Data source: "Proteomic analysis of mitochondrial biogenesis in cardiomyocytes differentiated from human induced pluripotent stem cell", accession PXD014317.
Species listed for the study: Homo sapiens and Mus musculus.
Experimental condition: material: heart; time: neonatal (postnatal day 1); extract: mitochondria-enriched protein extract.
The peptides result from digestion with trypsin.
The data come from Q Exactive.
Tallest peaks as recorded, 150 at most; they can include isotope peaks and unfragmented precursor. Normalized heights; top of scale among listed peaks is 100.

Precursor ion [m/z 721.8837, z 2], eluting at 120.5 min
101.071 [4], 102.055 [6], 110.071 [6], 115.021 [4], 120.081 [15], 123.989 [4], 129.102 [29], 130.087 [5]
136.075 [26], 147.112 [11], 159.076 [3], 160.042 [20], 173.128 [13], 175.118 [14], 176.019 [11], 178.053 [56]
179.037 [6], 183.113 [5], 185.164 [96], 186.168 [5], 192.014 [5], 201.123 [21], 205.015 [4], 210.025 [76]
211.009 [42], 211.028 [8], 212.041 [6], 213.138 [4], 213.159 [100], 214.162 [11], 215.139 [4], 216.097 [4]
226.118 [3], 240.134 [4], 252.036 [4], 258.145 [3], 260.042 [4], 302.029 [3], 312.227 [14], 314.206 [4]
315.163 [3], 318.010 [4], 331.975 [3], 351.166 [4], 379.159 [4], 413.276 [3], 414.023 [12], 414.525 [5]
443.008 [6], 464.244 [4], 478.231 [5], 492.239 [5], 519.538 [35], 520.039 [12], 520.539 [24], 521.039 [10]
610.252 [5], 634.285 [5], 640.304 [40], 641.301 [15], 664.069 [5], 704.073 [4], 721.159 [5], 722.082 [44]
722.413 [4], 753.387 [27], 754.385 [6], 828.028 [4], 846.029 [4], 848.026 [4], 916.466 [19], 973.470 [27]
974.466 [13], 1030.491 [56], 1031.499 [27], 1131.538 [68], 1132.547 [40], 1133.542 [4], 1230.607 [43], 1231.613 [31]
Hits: {"VIVTGGYIGSAYSR": 0.99}
PTMs: none | Chemical formula: C65H103N17O20 | Calculated mass: 1441.7565 Da | Precursor mass error: -2.6 ppm | Matched intensity: 57% | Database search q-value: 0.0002 | From protein: Kelch-like protein 31 (Klhl31, Q8BWA5) | Location: 468-481 | Organism: Mus musculus | Measured neutral mass: 1441.753 Da | Residues whose order the peaks leave open: V1-I2, G6-Y7, G9-S13
Interpreted peaks:
136.075  immonium Y
159.076  internal TG
173.128  internal VT-CO
175.118  y1
183.113  internal VT-H2O
185.164  a2
186.168  a2 13C
201.123  internal VT
213.159  b2
214.162  b2 13C
216.097  internal TGG
240.134  internal VTG-H2O
258.145  internal VTG
312.227  b3
314.206  internal IVT
315.163  internal VTGG
379.159  internal TGGY
413.276  b4
478.231  y9-H2O(2+)
640.304  y6
641.301  y6 13C
753.387  y7
754.385  y7 13C
973.470  y9
974.466  y9 13C
1030.491  y10
1031.499  y10 13C
1131.538  y11
1132.547  y11 13C
1133.542  y11 13C2
1230.607  y12
1231.613  y12 13C